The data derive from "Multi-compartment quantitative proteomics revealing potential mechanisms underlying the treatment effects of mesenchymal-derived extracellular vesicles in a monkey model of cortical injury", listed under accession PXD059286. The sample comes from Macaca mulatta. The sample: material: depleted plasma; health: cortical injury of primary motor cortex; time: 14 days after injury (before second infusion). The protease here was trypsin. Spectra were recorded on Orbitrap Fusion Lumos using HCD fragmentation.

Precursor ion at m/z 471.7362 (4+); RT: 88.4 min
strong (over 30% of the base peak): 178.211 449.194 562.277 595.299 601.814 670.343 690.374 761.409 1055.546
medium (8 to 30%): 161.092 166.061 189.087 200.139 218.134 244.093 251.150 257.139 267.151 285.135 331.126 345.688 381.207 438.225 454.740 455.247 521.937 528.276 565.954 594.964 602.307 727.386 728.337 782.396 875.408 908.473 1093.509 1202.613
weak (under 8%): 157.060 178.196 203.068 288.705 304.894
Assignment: TSDQIHFFFAKLNC[Carbamidomethyl]R (prob. 99%)
Mods: carbamidomethylation on C14 | Elemental formula: C85H126N24O23S | Error: +0.5 ppm | Share of listed intensity explained: 70% | Backbone bonds with an ion: 10 of 14 | Neutral mass: 1882.916 Da | Stretches of unproven order: D3-I5, N13-R15
Fragment assignments:
  562.277 y4
  670.343 y10²⁺
  449.194 y3
  761.409 y6
  601.814 y9²⁺
  690.374 y5
  595.299 y14³⁺ M+1
  1055.546 y8
  244.093 internal-DQ
  161.092 a2
  908.473 y7
  285.135 internal-HF
  594.964 y14³⁺
  200.139 internal-AK
  1202.613 y9
  189.087 b2
  331.126 internal-SDQ
  251.150 internal-IH
  528.276 y8²⁺
  454.740 y7²⁺
  565.954 y13³⁺
  381.207 y6²⁺
  782.396 y12-NH3²⁺
  257.139 internal-HF-CO
  345.688 y5²⁺
  203.068 internal-SD